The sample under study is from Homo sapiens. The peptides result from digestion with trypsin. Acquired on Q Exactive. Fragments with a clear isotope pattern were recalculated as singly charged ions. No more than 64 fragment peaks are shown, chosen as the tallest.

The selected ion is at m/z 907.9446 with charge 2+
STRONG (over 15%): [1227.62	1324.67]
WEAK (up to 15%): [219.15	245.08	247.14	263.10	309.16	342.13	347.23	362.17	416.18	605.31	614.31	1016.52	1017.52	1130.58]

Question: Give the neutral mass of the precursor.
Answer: The neutral mass is 1813.875 Da, from (m/z − 1.00728) × 2.

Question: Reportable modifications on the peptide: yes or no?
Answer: No reportable modification.

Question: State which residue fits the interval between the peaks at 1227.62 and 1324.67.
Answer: The difference is 97.05, which corresponds to proline (P), residue mass 97.05.

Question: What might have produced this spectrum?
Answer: VFDEPPNPTNVEESLK, 99%

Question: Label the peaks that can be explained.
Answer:
* 347.23 = y3
* 605.31 = y5
* 1016.52 = y9
* 1227.62 = y11
* 614.31 = y11++
* 1324.67 = y12
* 247.14 = b2
* 362.17 = b3
* 219.15 = a2
* 245.08 = internal-DE
* 263.10 = internal-FD
* 309.16 = internal-PPN
* 342.13 = internal-DEP

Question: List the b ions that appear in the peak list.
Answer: b2 and b3.

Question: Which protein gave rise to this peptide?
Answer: Tropomodulin-3 (TMOD3, Q9NYL9), residues 176 to 191.